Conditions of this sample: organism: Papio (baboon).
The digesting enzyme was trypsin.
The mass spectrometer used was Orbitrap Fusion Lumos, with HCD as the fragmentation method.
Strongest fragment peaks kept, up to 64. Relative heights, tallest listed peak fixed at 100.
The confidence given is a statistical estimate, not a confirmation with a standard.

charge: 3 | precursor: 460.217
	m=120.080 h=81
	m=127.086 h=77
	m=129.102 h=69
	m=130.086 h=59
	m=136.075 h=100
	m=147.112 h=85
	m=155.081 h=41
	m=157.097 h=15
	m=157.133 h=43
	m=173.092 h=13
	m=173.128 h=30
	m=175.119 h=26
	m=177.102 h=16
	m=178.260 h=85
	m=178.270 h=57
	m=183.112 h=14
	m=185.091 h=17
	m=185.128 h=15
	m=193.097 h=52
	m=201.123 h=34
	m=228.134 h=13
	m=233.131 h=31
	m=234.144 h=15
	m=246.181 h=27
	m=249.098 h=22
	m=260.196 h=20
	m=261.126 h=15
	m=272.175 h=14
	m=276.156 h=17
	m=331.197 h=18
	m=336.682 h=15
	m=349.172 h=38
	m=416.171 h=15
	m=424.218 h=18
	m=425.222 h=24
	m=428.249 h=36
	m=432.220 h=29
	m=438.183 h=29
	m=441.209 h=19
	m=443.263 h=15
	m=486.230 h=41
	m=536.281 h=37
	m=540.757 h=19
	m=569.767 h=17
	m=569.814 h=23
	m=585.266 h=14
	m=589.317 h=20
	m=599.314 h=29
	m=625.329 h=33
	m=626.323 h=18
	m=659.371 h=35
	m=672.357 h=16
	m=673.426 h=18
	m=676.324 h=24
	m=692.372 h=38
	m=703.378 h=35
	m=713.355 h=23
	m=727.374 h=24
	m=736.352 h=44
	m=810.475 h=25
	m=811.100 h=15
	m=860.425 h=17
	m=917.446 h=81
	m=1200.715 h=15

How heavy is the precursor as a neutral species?
It comes to 1377.629 Da, via (m/z − 1.00728) × 3.

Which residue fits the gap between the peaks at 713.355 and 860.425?
Peak-to-peak difference 147.070; matches phenylalanine (F), residue mass 147.068.

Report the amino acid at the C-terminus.
Lysine [K].

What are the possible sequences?
GPSGYGFNLHSDK
Confidence: near certain

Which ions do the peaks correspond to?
{"120.080": "Imm-F", "127.086": "a2", "129.102": "y1-H2O", "130.086": "y1-NH3", "136.075": "Imm-Y", "147.112": "y1", "155.081": "b2", "349.172": "y3", "432.220": "internal GFNL", "441.209": "y12 3+", "486.230": "y4", "540.757": "y9 2+", "599.314": "y5", "713.355": "y6", "860.425": "y7", "917.446": "y8"}